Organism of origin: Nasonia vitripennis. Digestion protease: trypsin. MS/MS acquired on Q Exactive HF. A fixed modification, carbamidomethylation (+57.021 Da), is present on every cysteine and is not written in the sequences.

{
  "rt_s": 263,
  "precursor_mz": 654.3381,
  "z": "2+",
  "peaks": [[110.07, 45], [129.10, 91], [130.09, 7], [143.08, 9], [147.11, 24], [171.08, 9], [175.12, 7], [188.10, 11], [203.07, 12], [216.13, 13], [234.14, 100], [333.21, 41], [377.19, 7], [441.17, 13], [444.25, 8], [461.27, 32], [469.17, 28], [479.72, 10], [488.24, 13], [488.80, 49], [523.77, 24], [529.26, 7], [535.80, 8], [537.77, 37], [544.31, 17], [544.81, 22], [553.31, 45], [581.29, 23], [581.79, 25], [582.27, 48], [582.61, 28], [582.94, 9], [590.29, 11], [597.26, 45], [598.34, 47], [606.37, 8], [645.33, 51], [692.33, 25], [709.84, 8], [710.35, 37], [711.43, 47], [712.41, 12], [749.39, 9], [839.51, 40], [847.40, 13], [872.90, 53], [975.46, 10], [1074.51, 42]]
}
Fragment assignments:
147.11  y1 +K
234.14  y2 +S
333.21  y3 +V
461.27  y4 +Q
598.34  y5 +H
839.51  y7 +KI
488.80  y8^2 +H
553.31  y9^2 +E
203.07  b2 +SD
469.17  b4 +EH
597.26  b5 +K
710.35  b6 +I
847.40  b7 +H
975.46  b8 +Q
488.24  b8^2
537.77  b9^2 +V
581.29  b10^2 +S
129.10  y1-H2O
130.09  y1-NH3
216.13  y2-H2O
444.25  y4-NH3
544.31  y9-H2O^2
692.33  b6-H2O
479.72  b8-NH3^2
529.26  b9-NH3^2
441.17  a4
645.33  prec-H2O^2
110.07  H immonium
544.81  y9-H2O^2+i
581.79  b10^2+i
Likeliest peptide: SDEHKIHQVSK
Confidence: 0.99
Alternatives: none in contention
PTMs: none | Formula: C55H90N18O19 | Precursor mass error: -1.0 ppm | Source protein: Proteasome subunit beta (100116234, A0A7M7GBC3) | Protein positions: 30-40 | Stretches of unproven order: S1-D2